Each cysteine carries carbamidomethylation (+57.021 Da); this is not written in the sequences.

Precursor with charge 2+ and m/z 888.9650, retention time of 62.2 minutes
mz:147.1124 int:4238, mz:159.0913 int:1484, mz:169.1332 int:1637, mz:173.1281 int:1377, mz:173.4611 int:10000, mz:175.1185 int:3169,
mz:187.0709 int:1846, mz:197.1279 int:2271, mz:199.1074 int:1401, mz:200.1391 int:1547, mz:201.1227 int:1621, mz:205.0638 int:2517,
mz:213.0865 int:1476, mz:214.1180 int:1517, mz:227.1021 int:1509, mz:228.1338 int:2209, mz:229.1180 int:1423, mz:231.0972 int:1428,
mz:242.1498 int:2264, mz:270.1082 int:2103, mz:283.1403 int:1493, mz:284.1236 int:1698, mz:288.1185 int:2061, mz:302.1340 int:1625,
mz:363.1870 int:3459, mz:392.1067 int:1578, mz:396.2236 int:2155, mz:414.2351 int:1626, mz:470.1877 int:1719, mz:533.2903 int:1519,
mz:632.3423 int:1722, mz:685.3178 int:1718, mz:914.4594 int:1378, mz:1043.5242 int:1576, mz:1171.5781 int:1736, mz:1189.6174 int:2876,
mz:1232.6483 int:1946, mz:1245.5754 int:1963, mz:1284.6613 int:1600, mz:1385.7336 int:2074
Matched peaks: 147.1124 -> y1 | 205.0638 -> b2 | 414.2351 -> y8-17(2+) | 632.3423 -> y6 | 1232.6483 -> y12
Best candidate: GM(ox)VQLSDVSVLGPMVTK [0.90]
Formula: C76H133N19O25S2 | Mass error: -0.4 ppm | Bond coverage: 4 of 16 | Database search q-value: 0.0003 | Measured neutral mass: 1775.915 Da

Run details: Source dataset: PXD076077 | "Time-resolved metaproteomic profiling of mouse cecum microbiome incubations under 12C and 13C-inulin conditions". The sample was digested using trypsin. Run on Orbitrap Fusion, fragmented with HCD.